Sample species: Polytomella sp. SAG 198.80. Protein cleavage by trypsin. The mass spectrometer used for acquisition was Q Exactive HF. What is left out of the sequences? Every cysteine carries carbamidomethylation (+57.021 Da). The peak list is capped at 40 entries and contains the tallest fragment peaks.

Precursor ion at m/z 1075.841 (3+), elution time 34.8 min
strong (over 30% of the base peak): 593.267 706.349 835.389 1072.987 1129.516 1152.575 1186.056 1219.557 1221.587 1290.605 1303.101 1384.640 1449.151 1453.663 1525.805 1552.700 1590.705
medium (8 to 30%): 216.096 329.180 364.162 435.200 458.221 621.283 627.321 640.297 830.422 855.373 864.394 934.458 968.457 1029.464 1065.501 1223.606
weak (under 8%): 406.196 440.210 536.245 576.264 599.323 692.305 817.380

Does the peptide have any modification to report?
Negative.

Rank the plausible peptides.
SQIEYYALLSGSSVHHYAGNNVELGTACGK [almost certain]

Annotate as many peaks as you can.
[(216.10, "b2"), (329.18, "b3"), (364.16, "y3"), (406.20, "IEY internal"), (435.20, "y4"), (440.21, "b4-H2O"), (458.22, "b4"), (536.25, "y5"), (593.27, "y6"), (621.28, "b5"), (706.35, "y7"), (817.38, "y8-H2O"), (835.39, "y8"), (855.37, "b7"), (864.39, "y16++"), (934.46, "y9"), (968.46, "b8"), (1029.46, "y20++"), (1072.99, "y21++"), (1129.52, "y22++"), (1186.06, "y23++"), (1219.56, "y12"), (1221.59, "y24++"), (1290.61, "y13"), (1303.10, "y25++"), (1384.64, "y26++"), (1449.15, "y27++"), (1453.66, "y14"), (1590.71, "y15")]

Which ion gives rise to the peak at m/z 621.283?
m/z 621.283 = b5; the first 5 residues (SQIEY), charge 1+.

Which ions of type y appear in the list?
y3, y4, y5, y6, y7, y8, y9, y12, y13, y14, y15, y16, y20, y21, y22, y23, y24, y25, y26 and y27.

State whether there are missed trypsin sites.
Count: 0.